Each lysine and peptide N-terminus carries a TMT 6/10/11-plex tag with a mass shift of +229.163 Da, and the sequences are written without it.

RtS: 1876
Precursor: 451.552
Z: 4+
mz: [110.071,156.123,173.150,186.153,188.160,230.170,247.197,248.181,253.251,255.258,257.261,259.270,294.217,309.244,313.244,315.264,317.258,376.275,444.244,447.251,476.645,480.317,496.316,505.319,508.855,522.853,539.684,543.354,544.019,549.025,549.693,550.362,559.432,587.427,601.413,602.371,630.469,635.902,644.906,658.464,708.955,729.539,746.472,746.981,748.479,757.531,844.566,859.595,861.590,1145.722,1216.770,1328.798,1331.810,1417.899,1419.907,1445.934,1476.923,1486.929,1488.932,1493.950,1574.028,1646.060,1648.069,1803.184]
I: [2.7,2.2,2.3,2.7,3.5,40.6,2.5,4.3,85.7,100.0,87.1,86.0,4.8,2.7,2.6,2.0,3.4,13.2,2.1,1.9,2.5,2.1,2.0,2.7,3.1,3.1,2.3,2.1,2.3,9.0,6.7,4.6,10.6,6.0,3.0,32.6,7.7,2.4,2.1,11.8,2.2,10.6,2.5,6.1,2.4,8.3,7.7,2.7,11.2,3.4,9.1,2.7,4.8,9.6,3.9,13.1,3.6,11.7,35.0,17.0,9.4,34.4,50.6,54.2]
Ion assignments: intact tag (230.170), b1++ (294.217), y1 (376.275), b7+++ (476.645), y4++ (480.317), y2 (505.319), a1 (559.432), b1 (587.427), b5++ (601.413), y3 (602.371), a2 (630.469), b2 (658.464), a3 (729.539), b3 (757.531), b4 (844.566), y6 (1145.722), y7 (1216.770), parent (1803.184)
Suggested sequence: KAVSKPEK
Match confidence: 99%
Chemical formula: C71[13C]16H151N15[15N]4O20
Matched intensity: 26%
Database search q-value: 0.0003
Protein match: HMG box domain-containing protein (KIW84_034208, A0A9D4Y281)
Residues: 27-34
Species: Pisum sativum
Observed mass: 1802.179 Da

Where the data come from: The material is from Lathyrus oleraceus subsp. oleraceus. Recorded for this sample: material: seed protein isolate. Enzyme: trypsin. Instrument used: Q Exactive.